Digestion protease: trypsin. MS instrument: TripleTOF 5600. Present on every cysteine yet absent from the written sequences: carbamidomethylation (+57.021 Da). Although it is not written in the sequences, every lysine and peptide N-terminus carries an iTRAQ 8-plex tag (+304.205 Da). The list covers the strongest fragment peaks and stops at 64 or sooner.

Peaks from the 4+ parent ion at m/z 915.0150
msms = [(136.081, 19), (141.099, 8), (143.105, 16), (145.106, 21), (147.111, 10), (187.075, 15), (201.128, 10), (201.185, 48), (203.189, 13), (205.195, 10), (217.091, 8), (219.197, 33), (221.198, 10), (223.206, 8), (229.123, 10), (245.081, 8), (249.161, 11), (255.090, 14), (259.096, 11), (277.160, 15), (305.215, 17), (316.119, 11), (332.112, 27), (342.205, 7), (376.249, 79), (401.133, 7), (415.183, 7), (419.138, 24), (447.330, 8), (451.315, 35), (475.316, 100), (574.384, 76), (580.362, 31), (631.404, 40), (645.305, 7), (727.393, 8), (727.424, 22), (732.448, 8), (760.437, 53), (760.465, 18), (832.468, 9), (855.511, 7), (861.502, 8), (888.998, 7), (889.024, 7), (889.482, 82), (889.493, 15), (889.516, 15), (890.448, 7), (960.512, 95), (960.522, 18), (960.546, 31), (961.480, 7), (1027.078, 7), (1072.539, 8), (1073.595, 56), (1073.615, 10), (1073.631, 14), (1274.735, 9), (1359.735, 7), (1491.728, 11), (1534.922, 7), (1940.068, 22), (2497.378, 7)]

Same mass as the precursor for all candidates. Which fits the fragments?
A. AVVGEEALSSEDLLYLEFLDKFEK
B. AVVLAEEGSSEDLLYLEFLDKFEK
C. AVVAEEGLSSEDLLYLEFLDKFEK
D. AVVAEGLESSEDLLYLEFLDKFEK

A. The b and y ion matches total 19 for A, 15 for B, 16 for C and 15 for D.

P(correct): 99%
Marked peaks: b1 at 376.25; internal VGEE at 415.18; internal SSED at 419.14; a2 at 447.33; y1 at 451.32; b2 at 475.32; b3 at 574.38; y2 at 580.36; b4 at 631.40; y3 at 727.42; a5 at 732.45; b5 at 760.44; y8++ at 832.47; y9++ at 889.02; b6 at 889.49; b7 at 960.52; y11++ at 1027.08; b8 at 1073.62; y5 at 1274.74; b12 at 1491.73; y7 at 1534.92; y10 at 1940.07; y15 at 2497.38